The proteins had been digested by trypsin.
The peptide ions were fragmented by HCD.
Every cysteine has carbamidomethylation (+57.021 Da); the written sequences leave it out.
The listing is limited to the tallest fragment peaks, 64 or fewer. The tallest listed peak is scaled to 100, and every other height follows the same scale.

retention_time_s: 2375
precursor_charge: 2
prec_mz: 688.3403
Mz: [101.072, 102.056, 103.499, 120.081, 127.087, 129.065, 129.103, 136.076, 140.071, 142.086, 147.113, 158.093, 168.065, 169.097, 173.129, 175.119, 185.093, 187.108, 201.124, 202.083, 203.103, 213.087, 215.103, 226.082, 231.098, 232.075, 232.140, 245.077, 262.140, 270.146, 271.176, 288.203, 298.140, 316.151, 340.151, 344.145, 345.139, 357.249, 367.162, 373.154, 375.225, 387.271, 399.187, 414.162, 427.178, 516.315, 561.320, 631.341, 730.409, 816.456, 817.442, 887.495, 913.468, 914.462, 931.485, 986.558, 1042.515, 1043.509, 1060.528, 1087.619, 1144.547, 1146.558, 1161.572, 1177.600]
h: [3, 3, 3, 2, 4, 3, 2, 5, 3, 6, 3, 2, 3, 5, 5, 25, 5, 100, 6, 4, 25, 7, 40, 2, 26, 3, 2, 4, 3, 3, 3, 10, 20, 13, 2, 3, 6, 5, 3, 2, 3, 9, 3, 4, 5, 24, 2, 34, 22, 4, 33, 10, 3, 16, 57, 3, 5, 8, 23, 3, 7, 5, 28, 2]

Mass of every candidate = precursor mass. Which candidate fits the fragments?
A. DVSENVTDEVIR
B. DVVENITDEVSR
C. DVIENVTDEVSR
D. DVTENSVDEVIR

Answer: D

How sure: 99%
Peak assignments:
175.119,y1
288.203,y2
387.271,y3
516.315,y4
631.341,y5
730.409,y6
817.442,y7
931.485,y8
1060.528,y9
1161.572,y10
215.103,b2
316.151,b3
158.093,y1-NH3
271.176,y2-NH3
913.468,y8-H2O
914.462,y8-NH3
1042.515,y9-H2O
1043.509,y9-NH3
1144.547,y10-NH3
298.140,b3-H2O
427.178,b4-H2O
187.108,a2
173.129,internal VT-CO
201.124,internal VT
202.083,internal NS
203.103,internal TE-CO
213.087,internal TE-H2O
231.098,internal TE
245.077,internal DE
344.145,internal VDE
345.139,internal TEN
102.056,imm. E